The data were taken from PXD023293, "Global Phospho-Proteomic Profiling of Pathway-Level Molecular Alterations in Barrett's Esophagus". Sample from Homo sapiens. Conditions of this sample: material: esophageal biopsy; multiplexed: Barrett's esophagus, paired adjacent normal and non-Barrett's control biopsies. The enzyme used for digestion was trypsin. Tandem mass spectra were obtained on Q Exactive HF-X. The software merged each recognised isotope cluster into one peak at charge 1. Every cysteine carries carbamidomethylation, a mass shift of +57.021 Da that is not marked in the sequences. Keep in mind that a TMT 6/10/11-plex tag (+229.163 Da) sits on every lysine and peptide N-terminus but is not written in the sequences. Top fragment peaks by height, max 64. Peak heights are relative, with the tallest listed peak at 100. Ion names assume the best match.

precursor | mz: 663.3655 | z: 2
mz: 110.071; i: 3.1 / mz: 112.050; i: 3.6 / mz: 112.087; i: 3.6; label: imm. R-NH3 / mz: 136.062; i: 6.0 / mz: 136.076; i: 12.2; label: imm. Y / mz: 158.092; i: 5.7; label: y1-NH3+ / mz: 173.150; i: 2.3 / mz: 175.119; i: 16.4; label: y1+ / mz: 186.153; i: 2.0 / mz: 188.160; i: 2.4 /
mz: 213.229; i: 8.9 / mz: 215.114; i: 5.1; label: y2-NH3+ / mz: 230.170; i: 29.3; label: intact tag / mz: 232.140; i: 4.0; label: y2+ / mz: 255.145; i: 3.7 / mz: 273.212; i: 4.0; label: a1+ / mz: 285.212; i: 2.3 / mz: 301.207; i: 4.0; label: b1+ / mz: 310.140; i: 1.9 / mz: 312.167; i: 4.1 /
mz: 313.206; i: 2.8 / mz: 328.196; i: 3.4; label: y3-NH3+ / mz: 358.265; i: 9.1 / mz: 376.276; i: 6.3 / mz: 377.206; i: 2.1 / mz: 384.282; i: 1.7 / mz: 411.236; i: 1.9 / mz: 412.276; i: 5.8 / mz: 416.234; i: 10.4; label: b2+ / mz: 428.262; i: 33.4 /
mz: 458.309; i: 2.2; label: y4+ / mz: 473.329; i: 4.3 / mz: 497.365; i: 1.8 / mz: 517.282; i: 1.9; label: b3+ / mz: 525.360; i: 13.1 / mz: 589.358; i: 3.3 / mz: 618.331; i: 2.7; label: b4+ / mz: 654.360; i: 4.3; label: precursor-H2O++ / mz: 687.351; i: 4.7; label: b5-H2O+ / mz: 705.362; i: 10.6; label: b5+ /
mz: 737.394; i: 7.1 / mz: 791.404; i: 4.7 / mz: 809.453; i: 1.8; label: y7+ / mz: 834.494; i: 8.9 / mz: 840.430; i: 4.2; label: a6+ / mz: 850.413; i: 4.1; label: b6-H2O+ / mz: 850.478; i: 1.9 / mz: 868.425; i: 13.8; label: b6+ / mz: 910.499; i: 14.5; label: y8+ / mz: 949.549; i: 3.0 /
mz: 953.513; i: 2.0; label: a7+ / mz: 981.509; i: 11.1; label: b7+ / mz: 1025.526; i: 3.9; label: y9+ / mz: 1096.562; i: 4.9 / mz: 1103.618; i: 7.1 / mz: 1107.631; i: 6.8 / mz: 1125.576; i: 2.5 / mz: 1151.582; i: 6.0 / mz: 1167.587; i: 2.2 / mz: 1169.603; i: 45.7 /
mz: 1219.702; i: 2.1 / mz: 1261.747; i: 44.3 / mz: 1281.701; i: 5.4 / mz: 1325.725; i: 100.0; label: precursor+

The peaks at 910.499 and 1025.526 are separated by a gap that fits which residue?
Here the gap is 115.027, a match for aspartate (D) with its residue mass of 115.027.

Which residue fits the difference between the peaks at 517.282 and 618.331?
Gap: 101.049 | Match: threonine (T) | Residue mass: 101.048

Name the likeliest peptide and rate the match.
ADTTSYLIGR
Confidence: firm

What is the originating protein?
Prolow-density lipoprotein receptor-related protein 1 (LRP1, Q07954), residues 576 to 585.